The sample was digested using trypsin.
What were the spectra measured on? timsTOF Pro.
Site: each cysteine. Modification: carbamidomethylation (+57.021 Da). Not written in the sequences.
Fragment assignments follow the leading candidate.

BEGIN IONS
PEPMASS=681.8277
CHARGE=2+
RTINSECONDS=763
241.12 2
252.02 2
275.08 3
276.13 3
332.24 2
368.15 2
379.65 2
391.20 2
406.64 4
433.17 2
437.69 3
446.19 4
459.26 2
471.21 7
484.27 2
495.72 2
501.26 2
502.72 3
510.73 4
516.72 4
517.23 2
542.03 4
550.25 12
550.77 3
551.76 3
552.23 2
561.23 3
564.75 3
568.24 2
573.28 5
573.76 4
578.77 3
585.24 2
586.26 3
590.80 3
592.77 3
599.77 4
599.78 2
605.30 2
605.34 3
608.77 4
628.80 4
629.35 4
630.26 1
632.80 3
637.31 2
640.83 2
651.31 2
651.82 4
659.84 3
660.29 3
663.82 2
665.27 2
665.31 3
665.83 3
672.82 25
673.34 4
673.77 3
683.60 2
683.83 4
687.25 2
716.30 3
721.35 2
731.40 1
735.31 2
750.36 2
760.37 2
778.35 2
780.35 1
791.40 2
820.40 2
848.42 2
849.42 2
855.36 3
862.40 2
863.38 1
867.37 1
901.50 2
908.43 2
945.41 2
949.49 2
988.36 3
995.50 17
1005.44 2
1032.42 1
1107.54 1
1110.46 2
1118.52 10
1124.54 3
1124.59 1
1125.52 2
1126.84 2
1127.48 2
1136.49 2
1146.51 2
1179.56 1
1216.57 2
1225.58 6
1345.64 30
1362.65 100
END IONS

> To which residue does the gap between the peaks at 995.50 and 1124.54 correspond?
The match is glutamate (E): gap 129.04, residue mass 129.04.

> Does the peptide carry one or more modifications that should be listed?
No, none to report.

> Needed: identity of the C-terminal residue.
It is lysine (K).

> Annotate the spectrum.
368.15 -> b(3), 516.72 -> b(8)++, 564.75 -> b(9)-NH3++, 599.77 -> b(10)-H2O++, 605.30 -> y(5), 608.77 -> b(10)++, 630.26 -> b(5), 672.82 -> precursor-H2O++, 848.42 -> y(7), 995.50 -> y(8), 1032.42 -> b(8), 1124.54 -> y(9), 1127.48 -> b(9)-H2O, 1225.58 -> y(10), 1362.65 -> precursor

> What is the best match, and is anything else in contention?
HTEFDKCNLAK
How sure: 99%
Lower-ranked matches: none found

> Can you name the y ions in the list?
y5, y7, y8, y9 and y10.